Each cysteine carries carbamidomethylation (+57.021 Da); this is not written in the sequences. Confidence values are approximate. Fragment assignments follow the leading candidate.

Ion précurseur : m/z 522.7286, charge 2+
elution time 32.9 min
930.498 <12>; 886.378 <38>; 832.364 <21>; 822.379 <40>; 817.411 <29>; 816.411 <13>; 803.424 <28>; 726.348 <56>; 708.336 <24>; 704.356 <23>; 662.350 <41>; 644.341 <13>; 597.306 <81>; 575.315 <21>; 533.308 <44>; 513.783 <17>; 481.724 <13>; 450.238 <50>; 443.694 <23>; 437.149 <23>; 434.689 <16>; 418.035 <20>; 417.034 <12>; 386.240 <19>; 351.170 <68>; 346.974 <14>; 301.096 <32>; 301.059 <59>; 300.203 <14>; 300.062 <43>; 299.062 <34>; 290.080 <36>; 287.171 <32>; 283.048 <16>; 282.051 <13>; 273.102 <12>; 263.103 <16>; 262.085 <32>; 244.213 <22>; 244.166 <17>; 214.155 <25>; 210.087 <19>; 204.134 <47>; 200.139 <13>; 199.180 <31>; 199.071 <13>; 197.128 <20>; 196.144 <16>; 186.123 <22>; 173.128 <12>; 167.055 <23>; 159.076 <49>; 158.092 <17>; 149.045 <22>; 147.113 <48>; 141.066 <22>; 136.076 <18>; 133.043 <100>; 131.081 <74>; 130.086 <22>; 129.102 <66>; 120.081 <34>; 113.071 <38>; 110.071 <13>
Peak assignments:
y1 +K: 147.113
y2 +G: 204.134
y3 +M(+15.99): 351.170
y4 +V: 450.238
y5 +F: 597.306
y6 +E: 726.348
y7 +C: 886.378
y7++: 443.694
b2 +GT: 159.076
y1-H2O: 129.102
y1-NH3: 130.086
y2-H2O: 186.123
y3-CH4SO: 287.171
y4-CH4SO: 386.240
y5-CH4SO: 533.308
y6-CH4SO: 662.350
y6-H2O: 708.336
y7-CH4SO: 822.379
y7-H2O++: 434.689
b2-H2O: 141.066
b3-H2O: 301.096
a2: 131.081
internal CEF: 437.149
imm F: 120.081
imm C(cam): 133.043
Hits:
  GTCEFVM(+15.99)GK, 0.99
Modifications: oxidation on M7; Calculated mass: 1043.4416 Da; Protein: 60S acidic ribosomal protein P0 (EHI_090400, B1N2Z3); Species: Entamoeba histolytica; Neutral mass: 1043.443 Da

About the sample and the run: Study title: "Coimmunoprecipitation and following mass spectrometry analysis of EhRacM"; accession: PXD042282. The origin of the sample is Entamoeba histolytica HM-1:IMSS. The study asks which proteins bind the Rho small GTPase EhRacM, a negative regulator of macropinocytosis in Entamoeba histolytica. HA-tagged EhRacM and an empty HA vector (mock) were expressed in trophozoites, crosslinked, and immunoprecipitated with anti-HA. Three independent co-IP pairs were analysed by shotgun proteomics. Experimental condition: strain: HM-1:IMSS; material: trophozoites; genotype: HA-EhRacM overexpression; treatment: DSP crosslinking; medium: BIS medium; extract: anti-HA co-immunoprecipitation eluate. Enzyme: trypsin. Data acquired on Orbitrap Fusion Lumos.